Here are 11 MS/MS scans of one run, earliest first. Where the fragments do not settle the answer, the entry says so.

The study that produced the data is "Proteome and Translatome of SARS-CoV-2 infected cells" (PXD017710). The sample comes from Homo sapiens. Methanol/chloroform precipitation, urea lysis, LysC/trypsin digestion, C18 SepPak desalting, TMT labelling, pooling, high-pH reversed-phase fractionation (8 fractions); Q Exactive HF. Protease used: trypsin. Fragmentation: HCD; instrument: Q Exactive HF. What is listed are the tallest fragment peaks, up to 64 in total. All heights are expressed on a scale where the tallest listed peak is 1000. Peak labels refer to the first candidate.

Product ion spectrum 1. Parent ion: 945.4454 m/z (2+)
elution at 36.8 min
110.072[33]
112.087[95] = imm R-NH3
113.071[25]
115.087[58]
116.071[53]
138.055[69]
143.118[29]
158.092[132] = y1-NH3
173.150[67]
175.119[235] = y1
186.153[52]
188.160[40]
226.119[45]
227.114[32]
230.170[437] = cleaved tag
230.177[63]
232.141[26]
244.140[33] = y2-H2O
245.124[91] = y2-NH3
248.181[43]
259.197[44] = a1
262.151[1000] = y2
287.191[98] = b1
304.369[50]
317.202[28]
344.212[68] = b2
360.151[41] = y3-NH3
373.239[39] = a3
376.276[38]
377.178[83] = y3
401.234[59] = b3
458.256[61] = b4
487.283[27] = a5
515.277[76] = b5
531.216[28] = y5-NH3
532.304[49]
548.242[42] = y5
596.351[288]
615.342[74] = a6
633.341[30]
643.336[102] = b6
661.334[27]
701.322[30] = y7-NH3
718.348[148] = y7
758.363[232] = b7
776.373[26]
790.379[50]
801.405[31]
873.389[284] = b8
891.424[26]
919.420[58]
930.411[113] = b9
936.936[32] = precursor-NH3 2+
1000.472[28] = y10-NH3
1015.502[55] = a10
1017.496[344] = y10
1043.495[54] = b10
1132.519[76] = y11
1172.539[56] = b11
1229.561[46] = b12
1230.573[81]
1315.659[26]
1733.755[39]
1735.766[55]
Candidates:
1) (tmt)-GGGGGQDN(deam)GLEGLGNDSR: confident
Formula: C71[13C]4H121N24[15N]O32; Error: +2.6 ppm; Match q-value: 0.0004; Order not shown by the fragments: G14-N15

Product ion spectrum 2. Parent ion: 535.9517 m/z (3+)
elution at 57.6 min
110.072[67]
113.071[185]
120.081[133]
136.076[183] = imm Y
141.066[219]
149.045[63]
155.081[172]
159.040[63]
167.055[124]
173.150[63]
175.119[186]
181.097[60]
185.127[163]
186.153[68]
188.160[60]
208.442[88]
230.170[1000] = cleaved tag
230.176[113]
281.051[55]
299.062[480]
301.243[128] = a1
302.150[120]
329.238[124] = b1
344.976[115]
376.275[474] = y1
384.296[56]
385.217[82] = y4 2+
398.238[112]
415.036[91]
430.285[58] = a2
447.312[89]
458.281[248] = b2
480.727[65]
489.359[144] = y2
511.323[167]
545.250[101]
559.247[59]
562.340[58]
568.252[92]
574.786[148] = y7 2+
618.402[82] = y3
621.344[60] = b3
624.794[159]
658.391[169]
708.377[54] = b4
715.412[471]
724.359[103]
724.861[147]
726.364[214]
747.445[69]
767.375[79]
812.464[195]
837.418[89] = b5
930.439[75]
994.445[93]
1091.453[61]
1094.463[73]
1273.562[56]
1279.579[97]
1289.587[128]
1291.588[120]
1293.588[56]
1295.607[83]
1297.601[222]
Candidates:
1) (tmt)-VEYSEEELK(tmt) + a sodium ion in place of a proton (+21.982 Da) (site open): fairly confident

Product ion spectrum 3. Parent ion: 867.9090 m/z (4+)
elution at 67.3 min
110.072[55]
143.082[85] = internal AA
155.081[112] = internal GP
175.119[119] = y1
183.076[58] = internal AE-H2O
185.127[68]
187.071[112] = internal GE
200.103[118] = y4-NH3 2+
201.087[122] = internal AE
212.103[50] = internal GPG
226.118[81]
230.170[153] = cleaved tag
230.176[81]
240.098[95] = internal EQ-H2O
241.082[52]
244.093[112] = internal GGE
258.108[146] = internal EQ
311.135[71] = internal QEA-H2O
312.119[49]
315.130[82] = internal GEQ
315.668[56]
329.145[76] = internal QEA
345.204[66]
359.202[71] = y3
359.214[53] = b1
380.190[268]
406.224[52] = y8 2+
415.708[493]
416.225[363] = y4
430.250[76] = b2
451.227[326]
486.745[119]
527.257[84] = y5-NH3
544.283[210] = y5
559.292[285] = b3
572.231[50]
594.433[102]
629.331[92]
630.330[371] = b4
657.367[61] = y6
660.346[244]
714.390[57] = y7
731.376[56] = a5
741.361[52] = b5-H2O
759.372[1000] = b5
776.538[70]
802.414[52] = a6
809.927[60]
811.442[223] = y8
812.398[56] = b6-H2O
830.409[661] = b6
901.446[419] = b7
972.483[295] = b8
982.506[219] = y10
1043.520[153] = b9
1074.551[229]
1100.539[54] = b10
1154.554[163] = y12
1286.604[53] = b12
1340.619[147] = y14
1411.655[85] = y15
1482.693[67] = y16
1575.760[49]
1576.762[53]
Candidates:
1) (tmt)-EAEAEAAAAGGEQEAQATAAAGEGDNGPGLQGPSR with an M+1 precursor: confident
Formula: C137[13C]4H224N43[15N]O58; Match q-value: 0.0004; Order not shown by the fragments: G11-E12, Q13-A19, G22-E23, G24-D25, N26-G27, P33-S34

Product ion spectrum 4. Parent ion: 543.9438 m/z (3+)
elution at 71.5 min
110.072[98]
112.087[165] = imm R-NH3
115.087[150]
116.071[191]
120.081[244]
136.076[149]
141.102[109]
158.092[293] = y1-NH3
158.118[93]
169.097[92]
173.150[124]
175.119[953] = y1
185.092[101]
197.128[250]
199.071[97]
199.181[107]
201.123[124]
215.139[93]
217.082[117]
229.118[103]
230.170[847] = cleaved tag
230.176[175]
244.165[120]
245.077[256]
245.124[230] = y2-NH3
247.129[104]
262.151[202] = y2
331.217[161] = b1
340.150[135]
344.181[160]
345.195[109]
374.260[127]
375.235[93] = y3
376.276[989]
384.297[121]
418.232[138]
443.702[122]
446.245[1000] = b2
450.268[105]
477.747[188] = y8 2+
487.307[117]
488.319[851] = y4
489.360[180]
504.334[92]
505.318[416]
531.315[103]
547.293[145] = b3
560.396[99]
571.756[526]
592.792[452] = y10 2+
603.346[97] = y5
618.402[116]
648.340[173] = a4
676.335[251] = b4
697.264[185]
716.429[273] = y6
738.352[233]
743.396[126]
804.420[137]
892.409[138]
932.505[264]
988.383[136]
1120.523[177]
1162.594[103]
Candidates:
1) (tmt)-TDTESELDLISR plus a sodium ion in place of a proton (+21.982 Da), site not determined: fairly confident

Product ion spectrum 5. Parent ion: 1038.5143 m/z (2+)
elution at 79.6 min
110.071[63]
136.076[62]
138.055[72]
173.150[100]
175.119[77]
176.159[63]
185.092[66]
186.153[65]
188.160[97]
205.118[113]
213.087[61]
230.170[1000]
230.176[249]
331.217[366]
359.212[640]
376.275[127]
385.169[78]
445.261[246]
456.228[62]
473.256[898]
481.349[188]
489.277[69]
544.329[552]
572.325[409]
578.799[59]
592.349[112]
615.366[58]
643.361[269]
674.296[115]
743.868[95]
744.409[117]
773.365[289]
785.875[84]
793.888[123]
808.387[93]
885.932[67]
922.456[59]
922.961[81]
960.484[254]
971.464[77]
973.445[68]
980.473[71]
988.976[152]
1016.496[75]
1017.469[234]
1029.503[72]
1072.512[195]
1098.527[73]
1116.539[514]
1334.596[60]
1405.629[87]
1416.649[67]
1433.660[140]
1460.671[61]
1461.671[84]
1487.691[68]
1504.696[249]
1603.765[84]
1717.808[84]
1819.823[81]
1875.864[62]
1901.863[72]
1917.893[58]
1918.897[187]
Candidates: no reliable match

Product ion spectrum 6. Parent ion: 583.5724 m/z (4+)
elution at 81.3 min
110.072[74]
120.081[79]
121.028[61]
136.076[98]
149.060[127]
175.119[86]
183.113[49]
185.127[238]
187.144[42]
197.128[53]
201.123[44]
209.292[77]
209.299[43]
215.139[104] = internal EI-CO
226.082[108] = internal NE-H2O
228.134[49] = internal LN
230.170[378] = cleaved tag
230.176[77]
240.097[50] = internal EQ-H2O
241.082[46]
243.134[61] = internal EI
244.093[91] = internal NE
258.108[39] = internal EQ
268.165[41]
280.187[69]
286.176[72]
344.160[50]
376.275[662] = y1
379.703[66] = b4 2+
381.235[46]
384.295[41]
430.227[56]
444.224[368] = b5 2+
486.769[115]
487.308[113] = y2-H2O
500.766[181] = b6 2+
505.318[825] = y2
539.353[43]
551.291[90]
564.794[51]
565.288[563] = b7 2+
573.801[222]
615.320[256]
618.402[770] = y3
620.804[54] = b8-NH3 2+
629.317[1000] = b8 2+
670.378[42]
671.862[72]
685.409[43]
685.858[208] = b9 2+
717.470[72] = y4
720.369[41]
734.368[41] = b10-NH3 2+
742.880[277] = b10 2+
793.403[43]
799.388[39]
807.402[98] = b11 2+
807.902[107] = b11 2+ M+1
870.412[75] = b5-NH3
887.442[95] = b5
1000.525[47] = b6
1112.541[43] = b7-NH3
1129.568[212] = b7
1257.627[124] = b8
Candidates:
1) (tmt)-NREEEIEQLNEVIEK(tmt) with an M+1 precursor: confident
Formula: C94[13C]8H170N24[15N]2O35; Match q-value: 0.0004; Order not shown by the fragments: N1-E4

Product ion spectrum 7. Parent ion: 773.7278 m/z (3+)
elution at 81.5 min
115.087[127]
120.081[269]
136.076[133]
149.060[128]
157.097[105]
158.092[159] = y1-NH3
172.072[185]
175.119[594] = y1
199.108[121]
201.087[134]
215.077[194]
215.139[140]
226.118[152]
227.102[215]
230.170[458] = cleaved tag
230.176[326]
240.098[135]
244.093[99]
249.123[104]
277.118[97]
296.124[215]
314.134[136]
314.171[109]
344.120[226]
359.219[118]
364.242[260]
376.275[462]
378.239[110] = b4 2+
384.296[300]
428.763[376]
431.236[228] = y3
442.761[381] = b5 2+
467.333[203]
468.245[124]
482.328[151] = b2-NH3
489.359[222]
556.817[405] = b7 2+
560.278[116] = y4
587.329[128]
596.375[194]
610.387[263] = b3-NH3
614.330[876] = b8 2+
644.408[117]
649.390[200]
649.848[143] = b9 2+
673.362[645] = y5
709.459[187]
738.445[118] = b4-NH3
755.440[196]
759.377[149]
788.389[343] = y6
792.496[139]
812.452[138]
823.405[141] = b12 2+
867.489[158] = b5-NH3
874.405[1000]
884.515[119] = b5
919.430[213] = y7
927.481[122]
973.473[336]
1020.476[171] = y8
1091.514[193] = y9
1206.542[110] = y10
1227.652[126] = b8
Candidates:
1) (tmt)-RLQQELDDATMDLEQQR with an M+1 precursor: confident
Formula: C92[13C]4H161N28[15N]O35S; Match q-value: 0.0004; Order not shown by the fragments: R1-Q4, L6-D7

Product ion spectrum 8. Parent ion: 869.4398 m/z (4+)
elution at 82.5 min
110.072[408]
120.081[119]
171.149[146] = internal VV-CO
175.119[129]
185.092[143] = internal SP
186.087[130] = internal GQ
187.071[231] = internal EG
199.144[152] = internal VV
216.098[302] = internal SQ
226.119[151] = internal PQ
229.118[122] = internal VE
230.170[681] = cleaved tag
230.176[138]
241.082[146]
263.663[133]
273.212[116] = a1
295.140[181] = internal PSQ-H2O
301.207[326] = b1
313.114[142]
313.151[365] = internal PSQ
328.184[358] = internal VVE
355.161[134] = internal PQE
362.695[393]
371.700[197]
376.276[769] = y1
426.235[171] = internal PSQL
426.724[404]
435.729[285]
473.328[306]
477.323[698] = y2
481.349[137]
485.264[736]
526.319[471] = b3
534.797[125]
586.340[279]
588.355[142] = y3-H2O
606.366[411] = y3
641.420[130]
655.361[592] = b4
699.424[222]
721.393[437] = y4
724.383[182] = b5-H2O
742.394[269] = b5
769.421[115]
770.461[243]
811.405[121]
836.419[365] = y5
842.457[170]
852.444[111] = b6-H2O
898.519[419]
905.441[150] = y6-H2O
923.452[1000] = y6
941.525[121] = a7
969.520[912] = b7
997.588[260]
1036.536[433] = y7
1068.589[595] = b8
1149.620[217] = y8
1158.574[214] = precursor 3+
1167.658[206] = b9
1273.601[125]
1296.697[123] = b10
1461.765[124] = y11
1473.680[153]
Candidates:
1) (tmt)-APQESQVVVEGGSGEGQGSPSQLLSDDETK(tmt) with an M+1 precursor: confident
Formula: C139[13C]8H239N37[15N]2O57; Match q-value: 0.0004; Order not shown by the fragments: P2-Q3, Q6-V7, G11-S19, P20-Q22

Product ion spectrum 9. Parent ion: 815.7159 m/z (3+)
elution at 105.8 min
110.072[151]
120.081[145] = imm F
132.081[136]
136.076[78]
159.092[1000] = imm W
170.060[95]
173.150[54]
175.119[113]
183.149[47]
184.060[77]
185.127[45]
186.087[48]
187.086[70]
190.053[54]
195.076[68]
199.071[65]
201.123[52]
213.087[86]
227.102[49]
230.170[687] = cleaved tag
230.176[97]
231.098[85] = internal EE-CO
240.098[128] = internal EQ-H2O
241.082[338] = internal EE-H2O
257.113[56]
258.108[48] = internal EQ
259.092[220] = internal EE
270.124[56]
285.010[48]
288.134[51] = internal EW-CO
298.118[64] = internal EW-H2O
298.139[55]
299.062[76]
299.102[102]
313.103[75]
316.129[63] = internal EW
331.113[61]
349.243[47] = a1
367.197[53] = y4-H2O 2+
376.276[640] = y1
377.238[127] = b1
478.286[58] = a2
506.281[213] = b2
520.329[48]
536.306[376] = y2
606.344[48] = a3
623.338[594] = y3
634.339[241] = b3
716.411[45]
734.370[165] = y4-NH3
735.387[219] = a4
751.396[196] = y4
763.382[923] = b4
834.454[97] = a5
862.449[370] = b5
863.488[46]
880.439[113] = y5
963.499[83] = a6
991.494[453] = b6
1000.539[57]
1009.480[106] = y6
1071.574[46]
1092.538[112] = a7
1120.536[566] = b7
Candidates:
1) (tmt)-FEQEVEEWEEEQSC(cam)K(tmt) with an M+1 precursor: confident
Formula: C100[13C]8H160N22[15N]2O38S; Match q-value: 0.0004; Order not shown by the fragments: W8-E9

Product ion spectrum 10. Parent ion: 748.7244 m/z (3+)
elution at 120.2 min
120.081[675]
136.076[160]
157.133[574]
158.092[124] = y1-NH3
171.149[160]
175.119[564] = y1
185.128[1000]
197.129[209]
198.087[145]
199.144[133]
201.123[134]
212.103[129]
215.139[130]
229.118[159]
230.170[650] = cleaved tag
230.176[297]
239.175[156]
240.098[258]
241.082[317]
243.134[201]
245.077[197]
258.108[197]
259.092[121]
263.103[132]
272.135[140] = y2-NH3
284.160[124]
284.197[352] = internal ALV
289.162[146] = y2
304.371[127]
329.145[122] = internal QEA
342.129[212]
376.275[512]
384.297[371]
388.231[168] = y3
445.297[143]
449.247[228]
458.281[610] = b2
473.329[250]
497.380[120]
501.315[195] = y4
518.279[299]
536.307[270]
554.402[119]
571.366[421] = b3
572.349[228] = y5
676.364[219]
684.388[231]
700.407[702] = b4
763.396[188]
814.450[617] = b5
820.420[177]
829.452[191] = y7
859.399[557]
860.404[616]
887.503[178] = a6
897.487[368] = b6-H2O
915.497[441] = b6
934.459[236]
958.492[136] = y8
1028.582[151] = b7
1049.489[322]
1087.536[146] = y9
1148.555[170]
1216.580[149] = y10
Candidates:
1) (tmt)-IDLENTLEQ(deam)EQEALVNR: tentative

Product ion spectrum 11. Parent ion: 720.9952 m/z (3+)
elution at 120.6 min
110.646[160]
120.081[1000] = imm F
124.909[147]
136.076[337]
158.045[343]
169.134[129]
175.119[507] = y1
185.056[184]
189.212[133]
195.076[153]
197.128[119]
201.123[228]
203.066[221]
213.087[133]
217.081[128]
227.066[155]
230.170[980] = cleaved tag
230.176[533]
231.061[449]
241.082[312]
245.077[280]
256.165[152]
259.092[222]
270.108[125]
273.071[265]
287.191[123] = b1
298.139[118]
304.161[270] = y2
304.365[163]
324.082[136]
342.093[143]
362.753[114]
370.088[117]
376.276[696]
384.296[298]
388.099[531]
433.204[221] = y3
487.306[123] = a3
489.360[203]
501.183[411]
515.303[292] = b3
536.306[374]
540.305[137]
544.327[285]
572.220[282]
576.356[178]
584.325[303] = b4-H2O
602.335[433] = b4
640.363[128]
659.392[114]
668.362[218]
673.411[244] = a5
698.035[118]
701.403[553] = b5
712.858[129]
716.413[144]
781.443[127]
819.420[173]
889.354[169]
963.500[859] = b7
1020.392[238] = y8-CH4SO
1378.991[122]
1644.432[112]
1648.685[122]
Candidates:
1) (tmt)-GVESVFDIM(ox)EMEDEER with an M+1 precursor: tentative
2) (tmt)-GVESVFDIMEM(ox)EDEER with an M+1 precursor: tentative
Positional isomers that this scan does not fully resolve.